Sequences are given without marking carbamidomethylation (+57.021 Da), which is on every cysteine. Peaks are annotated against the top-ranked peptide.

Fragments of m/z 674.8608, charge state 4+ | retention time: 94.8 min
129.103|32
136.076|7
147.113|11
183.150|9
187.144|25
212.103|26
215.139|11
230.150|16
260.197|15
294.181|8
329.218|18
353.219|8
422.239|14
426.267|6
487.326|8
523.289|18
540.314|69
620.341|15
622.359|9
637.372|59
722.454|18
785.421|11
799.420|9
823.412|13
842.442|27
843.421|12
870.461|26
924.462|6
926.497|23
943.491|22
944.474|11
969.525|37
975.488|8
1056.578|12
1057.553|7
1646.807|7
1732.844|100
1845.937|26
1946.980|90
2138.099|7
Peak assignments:
147.113,y1
260.197,y2
187.144,y3++
487.326,y4
926.497,y7
823.412,y13++
1732.844,y14
1845.937,y15
1946.980,y16
230.150,b2
329.218,b3
426.267,b4
540.314,b5
637.372,b6
129.103,y1-H2O
523.289,b5-NH3
620.341,b6-NH3
212.103,internal PN
215.139,internal LT
136.076,imm(Y)
Top candidate: TKVPNPLTISTTEMEKFYENILK 0.99
PTMs: none | Monoisotopic mass: 2695.4143 Da | Matched intensity: 69% | Bonds covered: 14 of 22 | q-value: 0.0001 | From protein: Merozoite surface protein 1 (MSP1, Q8I0U8) | Neutral mass: 2695.414 Da | Residues whose order the peaks leave open: T1-K2, T11-K16, F17-E19
Further peaks fit a co-eluting peptide: KLEALEDAVLTGYSLFQK [z=3] - y3 422.239, y5 622.359, y6 785.421, b7 799.420, y7 842.442, b8 870.461, y8 943.491, b9 969.525, y9 1056.578

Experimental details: The analysed material came from Plasmodium falciparum 3D7. The study tests how inhibiting N-myristoyltransferase with IMP-1002 during schizogony affects protein myristoylation in synchronized blood-stage Plasmodium falciparum. Parasites were metabolically labelled with the myristic acid analogue YnMyr for 11 hours (34 to 45 hours post-invasion) in the presence of IMP-1002 or DMSO. Labelled proteins were click-tagged, enriched on neutravidin and quantified label-free, with 3 biological replicates each injected 3 times. Sample details: strain: 3D7; material: schizont-stage parasites (saponin-lysed infected erythrocytes); treatment: vehicle (DMSO); time: 11 hours labelling, 34 to 45 hours post-invasion; medium: RPMI 1640 with Albumax II; extract: YnMyr-labelled proteins, neutravidin enriched. The proteins underwent trypsin digestion. For these measurements the instrument was Q Exactive.